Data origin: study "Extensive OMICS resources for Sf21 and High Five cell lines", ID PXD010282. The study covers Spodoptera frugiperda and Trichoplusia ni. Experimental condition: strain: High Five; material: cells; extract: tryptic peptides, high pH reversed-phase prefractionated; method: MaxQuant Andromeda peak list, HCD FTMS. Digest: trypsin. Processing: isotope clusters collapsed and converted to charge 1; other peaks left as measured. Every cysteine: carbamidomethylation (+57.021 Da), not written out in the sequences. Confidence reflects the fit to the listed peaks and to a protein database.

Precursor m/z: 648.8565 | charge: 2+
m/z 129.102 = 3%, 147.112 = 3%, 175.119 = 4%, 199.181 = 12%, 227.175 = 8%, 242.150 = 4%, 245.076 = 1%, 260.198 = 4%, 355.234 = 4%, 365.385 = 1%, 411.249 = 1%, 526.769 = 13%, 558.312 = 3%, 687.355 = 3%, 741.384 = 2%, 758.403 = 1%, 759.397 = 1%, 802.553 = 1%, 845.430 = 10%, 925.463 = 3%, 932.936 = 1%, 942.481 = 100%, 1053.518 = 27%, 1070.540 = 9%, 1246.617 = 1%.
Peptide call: ILQPSAEFVHR [very high, 99%]
Elemental formula: C59H93N17O16
Neutral mass: 1295.698 Da
Termini: one end was not made by the enzyme
Stretches of unproven order: V9-H10
Peak assignments:
  175.119 y1
  199.181 a2
  227.175 b2
  242.150 int. LQ
  355.234 b3
  411.249 y3
  526.769 y9-H2O²⁺
  558.312 y4
  687.355 y5
  758.403 y6
  845.430 y7
  925.463 y8-NH3
  942.481 y8
  1053.518 y9-NH3
  1070.540 y9